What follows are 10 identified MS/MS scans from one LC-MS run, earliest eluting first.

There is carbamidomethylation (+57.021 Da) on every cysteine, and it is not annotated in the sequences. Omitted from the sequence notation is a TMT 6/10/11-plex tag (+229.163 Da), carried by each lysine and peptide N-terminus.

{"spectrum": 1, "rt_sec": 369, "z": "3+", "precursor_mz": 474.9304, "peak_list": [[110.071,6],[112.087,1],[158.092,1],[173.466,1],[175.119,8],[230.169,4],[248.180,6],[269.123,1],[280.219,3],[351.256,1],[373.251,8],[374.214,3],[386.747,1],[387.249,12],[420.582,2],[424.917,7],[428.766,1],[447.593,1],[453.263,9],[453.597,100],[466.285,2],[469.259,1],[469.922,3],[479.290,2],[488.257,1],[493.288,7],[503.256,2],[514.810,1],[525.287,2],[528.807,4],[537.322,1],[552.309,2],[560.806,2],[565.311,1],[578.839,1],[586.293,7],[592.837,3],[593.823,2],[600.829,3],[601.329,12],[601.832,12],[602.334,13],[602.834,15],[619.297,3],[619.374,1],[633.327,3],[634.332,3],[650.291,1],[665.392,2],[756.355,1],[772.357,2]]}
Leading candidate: KADM(ox)EAQR
ID confidence: 90%
Mods: oxidation on M4 | Molecular formula: C53[13C]8H105N15[15N]2O19S | Calculated mass: 1421.7702 Da | Precursor mass error: -0.6 ppm | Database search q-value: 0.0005
Identified fragments: imm. R-NH3 at 112.087, y1-NH3+ at 158.092, y1+ at 175.119, intact tag at 230.169, y3+ at 374.214, b3++ at 387.249, precursor-CH4SO+++ at 453.597, precursor-NH3+++ at 469.259, y4+ at 503.256, b5++ at 525.287, b6++ at 560.806, y5-CH4SO+ at 586.293, y5+ at 650.291, y7-CH4SO+ at 772.357

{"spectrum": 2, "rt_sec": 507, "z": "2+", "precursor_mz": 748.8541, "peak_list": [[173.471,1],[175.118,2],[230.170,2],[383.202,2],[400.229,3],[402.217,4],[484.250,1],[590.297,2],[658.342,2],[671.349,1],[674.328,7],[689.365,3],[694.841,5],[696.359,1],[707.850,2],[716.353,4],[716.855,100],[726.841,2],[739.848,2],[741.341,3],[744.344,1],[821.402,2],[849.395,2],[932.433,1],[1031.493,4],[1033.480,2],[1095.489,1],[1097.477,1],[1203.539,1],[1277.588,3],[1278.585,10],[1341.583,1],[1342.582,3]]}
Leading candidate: GDTSVCM(ox)TPAGR
ID confidence: 90%
Mods: oxidation on M7 | Molecular formula: C56[13C]4H102N17[15N]O22S2 | Calculated mass: 1495.6962 Da | Precursor mass error: -1.7 ppm | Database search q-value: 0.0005
Identified fragments: y1+ at 175.118, intact tag at 230.170, y4-NH3+ at 383.202, y4+ at 400.229, b2+ at 402.217, y5-NH3+ at 484.250, b4+ at 590.297, b5-H2O+ at 671.349, b5+ at 689.365, precursor-CH4SO++ at 716.855, precursor-H2O++ at 739.848, y7-CH4SO+ at 744.344, a6+ at 821.402, b6+ at 849.395, b7-CH4SO+ at 932.433, y10-CH4SO+ at 1031.493, b8-CH4SO+ at 1033.480, y10+ at 1095.489, b8+ at 1097.477

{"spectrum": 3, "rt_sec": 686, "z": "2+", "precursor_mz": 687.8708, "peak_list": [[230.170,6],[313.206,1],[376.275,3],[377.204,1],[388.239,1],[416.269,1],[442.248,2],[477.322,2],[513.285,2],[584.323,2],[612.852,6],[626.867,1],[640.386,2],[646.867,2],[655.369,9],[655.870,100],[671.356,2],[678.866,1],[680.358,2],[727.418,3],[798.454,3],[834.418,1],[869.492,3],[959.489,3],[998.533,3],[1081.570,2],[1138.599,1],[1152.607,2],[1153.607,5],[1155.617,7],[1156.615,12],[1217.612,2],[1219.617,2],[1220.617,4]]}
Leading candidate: M(ox)EAASYTK
ID confidence: 90%
Mods: oxidation on M1 | Molecular formula: C54[13C]8H101N11[15N]2O19S | Calculated mass: 1373.7266 Da | Precursor mass error: +0.3 ppm | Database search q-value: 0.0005
Identified fragments: intact tag at 230.170, y1+ at 376.275, b1+ at 377.204, b2-CH4SO+ at 442.248, y2+ at 477.322, b3-CH4SO+ at 513.285, b4-CH4SO+ at 584.323, y3+ at 640.386, precursor-CH4SO++ at 655.870, b5-CH4SO+ at 671.356, precursor-H2O++ at 678.866, y4+ at 727.418, y5+ at 798.454, b6-CH4SO+ at 834.418, y6+ at 869.492, y7+ at 998.533

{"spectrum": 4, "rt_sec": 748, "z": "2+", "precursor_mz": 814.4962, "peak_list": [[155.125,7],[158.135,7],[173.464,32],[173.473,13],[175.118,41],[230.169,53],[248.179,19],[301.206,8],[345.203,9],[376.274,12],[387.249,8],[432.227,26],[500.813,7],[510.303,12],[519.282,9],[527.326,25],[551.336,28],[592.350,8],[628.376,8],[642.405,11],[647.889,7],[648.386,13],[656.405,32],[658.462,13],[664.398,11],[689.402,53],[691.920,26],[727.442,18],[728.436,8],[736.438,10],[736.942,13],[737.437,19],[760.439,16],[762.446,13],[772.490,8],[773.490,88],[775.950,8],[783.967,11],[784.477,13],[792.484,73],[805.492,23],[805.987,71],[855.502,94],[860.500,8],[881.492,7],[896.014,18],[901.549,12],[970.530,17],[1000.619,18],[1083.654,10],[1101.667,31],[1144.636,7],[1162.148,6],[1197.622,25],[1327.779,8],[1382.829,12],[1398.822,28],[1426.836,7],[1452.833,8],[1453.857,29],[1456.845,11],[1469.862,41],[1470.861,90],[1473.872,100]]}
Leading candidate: AKDQVTPLAAR
ID confidence: 99%
Mods: only the fixed ones | Molecular formula: C66[13C]8H128N18[15N]2O20 | Calculated mass: 1626.9823 Da | Precursor mass error: -2.7 ppm | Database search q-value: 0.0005
Identified fragments: y1+ at 175.118, intact tag at 230.169, b1+ at 301.206, b5++ at 500.813, y5-NH3+ at 510.303, y5+ at 527.326, b6++ at 551.336, y6+ at 628.376, b8-NH3++ at 647.889, b8++ at 656.405, b2+ at 658.462, y10++ at 664.398, b9++ at 691.920, y7+ at 727.442, b3+ at 773.490, precursor-H2O++ at 805.492, precursor-NH3++ at 805.987, y8+ at 855.502, b4+ at 901.549, y9+ at 970.530, b5+ at 1000.619, b6-H2O+ at 1083.654, b6+ at 1101.667, y10+ at 1327.779, b9+ at 1382.829, b10+ at 1453.857

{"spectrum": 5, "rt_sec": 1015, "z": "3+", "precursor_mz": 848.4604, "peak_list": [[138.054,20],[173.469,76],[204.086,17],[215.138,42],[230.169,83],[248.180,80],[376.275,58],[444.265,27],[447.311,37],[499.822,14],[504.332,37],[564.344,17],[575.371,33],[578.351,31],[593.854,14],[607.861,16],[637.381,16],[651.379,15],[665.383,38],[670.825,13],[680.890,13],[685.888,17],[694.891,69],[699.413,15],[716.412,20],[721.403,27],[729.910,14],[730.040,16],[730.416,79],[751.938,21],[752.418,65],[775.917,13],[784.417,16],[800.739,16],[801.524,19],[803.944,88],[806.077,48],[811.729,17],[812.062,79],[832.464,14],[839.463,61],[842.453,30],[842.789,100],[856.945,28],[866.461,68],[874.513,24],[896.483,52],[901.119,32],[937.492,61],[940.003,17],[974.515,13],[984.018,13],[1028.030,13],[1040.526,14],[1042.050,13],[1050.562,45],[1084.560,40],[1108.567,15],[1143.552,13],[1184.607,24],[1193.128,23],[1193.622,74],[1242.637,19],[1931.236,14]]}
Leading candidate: VDKPQTSSSAFANSSMAK
ID confidence: 99%
Mods: only the fixed ones | Molecular formula: C101[13C]12H186N25[15N]3O35S | Calculated mass: 2542.3670 Da | Precursor mass error: -3.0 ppm | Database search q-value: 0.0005
Identified fragments: intact tag at 230.169, y1+ at 376.275, b2+ at 444.265, y2+ at 447.311, b6++ at 564.344, y3+ at 578.351, b7++ at 607.861, b8++ at 651.379, y4+ at 665.383, b9-H2O++ at 685.888, b9++ at 694.891, b10-H2O++ at 721.403, b10++ at 730.416, y5+ at 752.418, b3+ at 801.524, b11++ at 803.944, b12++ at 839.463, precursor-H2O+++ at 842.453, precursor-NH3+++ at 842.789, y6+ at 866.461, b13++ at 896.483, y7+ at 937.492, b14++ at 940.003, b15-H2O++ at 974.515, b16-NH3++ at 1040.526, y16-NH3++ at 1042.050, y16++ at 1050.562, y8+ at 1084.560, y10+ at 1242.637

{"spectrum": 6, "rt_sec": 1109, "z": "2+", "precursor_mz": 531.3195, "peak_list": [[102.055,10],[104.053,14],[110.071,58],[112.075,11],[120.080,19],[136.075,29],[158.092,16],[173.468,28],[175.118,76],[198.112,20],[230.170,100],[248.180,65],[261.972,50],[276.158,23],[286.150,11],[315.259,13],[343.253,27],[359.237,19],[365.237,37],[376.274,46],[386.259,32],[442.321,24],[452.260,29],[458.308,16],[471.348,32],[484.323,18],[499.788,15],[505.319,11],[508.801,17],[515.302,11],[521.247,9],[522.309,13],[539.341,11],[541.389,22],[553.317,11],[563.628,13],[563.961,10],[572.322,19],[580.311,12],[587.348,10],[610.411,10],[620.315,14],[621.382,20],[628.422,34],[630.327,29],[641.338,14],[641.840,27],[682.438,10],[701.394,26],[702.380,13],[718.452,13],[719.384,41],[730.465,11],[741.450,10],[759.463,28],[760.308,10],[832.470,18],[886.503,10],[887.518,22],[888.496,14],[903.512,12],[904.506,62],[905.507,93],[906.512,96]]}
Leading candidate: LVVSMQR
ID confidence: 99%
Mods: only the fixed ones | Molecular formula: C43[13C]4H85N12[15N]O12S | Calculated mass: 1060.6266 Da | Precursor mass error: -2.0 ppm | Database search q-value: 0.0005
Identified fragments: imm. M at 104.053, y1-NH3+ at 158.092, y1+ at 175.118, intact tag at 230.170, y2-NH3+ at 286.150, a1+ at 315.259, b1+ at 343.253, b2+ at 442.321, y4+ at 521.247, precursor-H2O++ at 522.309, b3+ at 541.389, b4-H2O+ at 610.411, y5+ at 620.315, b4+ at 628.422, y6+ at 719.384, b5-H2O+ at 741.450, b5+ at 759.463, b6+ at 887.518

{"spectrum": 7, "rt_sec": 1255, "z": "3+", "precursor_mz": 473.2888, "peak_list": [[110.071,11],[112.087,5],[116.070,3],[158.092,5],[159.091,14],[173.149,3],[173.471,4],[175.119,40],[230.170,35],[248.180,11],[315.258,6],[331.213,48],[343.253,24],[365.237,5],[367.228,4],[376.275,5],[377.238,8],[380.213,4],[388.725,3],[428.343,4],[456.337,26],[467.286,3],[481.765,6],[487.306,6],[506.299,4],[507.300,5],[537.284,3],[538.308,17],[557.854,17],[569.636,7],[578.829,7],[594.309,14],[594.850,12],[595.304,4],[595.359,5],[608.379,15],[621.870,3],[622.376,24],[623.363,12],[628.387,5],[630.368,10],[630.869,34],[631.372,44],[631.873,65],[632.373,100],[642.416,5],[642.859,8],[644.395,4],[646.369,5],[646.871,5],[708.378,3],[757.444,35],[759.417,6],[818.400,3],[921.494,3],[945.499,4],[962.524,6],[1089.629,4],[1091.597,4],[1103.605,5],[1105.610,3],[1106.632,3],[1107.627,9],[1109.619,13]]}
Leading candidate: LIWDKER
ID confidence: 99%
Mods: only the fixed ones | Molecular formula: C60[13C]8H110N14[15N]2O16 | Calculated mass: 1416.8495 Da | Precursor mass error: -3.5 ppm | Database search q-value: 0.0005
Identified fragments: imm. R-NH3 at 112.087, y1-NH3+ at 158.092, imm. W at 159.091, y1+ at 175.119, intact tag at 230.170, a1+ at 315.258, y3++ at 331.213, b1+ at 343.253, y4-NH3++ at 380.213, y4++ at 388.725, a2+ at 428.343, b2+ at 456.337, precursor-H2O+++ at 467.286, y5++ at 481.765, y6++ at 538.308, b5++ at 557.854, b6++ at 622.376, b3+ at 642.416, y3-NH3+ at 644.395, b4+ at 757.444, y4-NH3+ at 759.417, y5-NH3+ at 945.499, y5+ at 962.524

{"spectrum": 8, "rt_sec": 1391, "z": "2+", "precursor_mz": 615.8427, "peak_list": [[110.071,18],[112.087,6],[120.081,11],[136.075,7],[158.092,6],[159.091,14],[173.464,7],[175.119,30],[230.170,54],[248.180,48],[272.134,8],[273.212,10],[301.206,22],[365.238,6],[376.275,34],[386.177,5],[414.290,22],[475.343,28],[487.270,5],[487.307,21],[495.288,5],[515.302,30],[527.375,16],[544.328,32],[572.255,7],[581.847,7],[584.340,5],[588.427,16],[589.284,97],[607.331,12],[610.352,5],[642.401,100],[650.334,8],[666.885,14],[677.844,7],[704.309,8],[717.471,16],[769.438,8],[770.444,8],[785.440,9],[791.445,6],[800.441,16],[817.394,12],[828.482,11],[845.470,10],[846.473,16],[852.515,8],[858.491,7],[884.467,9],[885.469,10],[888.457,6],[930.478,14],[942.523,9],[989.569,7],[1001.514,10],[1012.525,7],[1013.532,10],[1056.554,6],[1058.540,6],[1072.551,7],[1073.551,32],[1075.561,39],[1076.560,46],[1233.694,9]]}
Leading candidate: ALIDWNNR
ID confidence: 99%
Mods: only the fixed ones | Molecular formula: C52[13C]4H88N15[15N]O15 | Calculated mass: 1229.6720 Da | Precursor mass error: -0.9 ppm | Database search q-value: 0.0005
Identified fragments: imm. R-NH3 at 112.087, y1-NH3+ at 158.092, imm. W at 159.091, y1+ at 175.119, intact tag at 230.170, y2-NH3+ at 272.134, a1+ at 273.212, b1+ at 301.206, y3-NH3+ at 386.177, b2+ at 414.290, b3+ at 527.375, y4-NH3+ at 572.255, y4+ at 589.284, precursor-NH3++ at 607.331, b4+ at 642.401, y5+ at 704.309, y6+ at 817.394, b5+ at 828.482, y7+ at 930.478, b6+ at 942.523
Likely also present: SGIGPQDQLEIVK, 3+, precursor 614.70. Ions: y1+ at 376.275, y2+ at 475.343, b3+ at 487.307, b4+ at 544.328, y3+ at 588.427, y4+ at 717.471, b6+ at 769.438, b7+ at 884.467, b8+ at 1012.525

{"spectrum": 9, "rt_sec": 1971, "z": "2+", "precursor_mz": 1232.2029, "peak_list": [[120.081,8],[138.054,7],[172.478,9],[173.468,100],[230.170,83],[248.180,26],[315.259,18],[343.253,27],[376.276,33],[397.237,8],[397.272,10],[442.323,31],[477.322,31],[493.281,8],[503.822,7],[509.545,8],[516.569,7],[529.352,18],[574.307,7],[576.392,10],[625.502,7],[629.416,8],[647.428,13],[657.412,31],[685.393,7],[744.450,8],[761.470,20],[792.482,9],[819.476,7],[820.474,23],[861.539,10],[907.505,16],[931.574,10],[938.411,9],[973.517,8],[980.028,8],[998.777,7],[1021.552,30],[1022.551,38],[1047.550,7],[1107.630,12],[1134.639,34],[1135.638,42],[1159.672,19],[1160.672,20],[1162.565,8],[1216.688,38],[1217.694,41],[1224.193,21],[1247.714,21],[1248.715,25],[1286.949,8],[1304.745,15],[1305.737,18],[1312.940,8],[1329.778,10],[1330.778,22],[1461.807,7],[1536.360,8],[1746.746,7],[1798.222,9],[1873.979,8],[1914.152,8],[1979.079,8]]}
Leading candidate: IVSQYSNLLGPMAVNAVTK
ID confidence: 99%
Mods: only the fixed ones | Molecular formula: C105[13C]8H189N25[15N]2O31S | Calculated mass: 2462.3973 Da | Precursor mass error: -2.4 ppm | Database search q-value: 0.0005
Identified fragments: intact tag at 230.170, a1+ at 315.259, b1+ at 343.253, y1+ at 376.276, b2+ at 442.323, y2+ at 477.322, b3+ at 529.352, y3+ at 576.392, y4-H2O+ at 629.416, y4+ at 647.428, b4+ at 657.412, y5-NH3+ at 744.450, y5+ at 761.470, a5+ at 792.482, b5+ at 820.474, b6+ at 907.505, y7+ at 931.574, b7+ at 1021.552, b8+ at 1134.639, b8+ 13C at 1135.638, y9+ at 1159.672, y9+ 13C at 1160.672, y10+ at 1216.688, y10+ 13C at 1217.694, b9+ at 1247.714, b9+ 13C at 1248.715, b10+ at 1304.745, y11+ at 1329.778

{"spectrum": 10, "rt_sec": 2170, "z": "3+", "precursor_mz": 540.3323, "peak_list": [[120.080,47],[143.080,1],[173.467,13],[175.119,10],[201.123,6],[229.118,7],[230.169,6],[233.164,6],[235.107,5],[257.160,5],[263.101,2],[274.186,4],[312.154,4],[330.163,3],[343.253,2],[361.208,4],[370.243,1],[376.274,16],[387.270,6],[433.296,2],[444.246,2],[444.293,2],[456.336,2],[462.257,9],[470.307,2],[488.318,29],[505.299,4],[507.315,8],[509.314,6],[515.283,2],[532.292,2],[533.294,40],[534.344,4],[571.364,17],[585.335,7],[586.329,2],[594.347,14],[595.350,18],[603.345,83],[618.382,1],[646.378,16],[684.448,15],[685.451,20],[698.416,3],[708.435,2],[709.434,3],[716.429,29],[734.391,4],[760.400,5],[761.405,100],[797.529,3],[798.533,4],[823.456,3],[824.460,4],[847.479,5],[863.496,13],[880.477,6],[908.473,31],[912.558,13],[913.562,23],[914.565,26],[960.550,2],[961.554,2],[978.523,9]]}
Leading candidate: LLDLLDISMK
ID confidence: 90%
Mods: only the fixed ones | Molecular formula: C68[13C]8H133N13[15N]2O20S | Calculated mass: 1617.9781 Da | Precursor mass error: -1.9 ppm | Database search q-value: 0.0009
Identified fragments: intact tag at 230.169, b1+ at 343.253, y1+ at 376.274, b2+ at 456.336, y2+ at 507.315, b3+ at 571.364, y3+ at 594.347, b4+ at 684.448, b5+ at 797.529, b6+ at 912.558

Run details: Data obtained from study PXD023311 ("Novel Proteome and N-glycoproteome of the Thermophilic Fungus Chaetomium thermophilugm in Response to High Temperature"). Taxon: Thermochaetoides thermophila. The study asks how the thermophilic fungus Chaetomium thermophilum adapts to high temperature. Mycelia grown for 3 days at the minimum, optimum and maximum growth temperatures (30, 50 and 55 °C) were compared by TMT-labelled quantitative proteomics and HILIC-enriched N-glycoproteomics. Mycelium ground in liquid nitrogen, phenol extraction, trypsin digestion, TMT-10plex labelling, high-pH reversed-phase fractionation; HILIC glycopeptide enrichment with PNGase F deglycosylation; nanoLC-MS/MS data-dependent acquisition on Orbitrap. Sample conditions: strain: CGMCC 3.17990; material: mycelium; medium: CCM medium; time: 3 days growth; temperature: 30, 50 and 55 °C mixed in one TMT set; fraction: 16. Proteins were subjected to digestion with trypsin. The spectra come from Q Exactive Plus, and fragmentation was by HCD.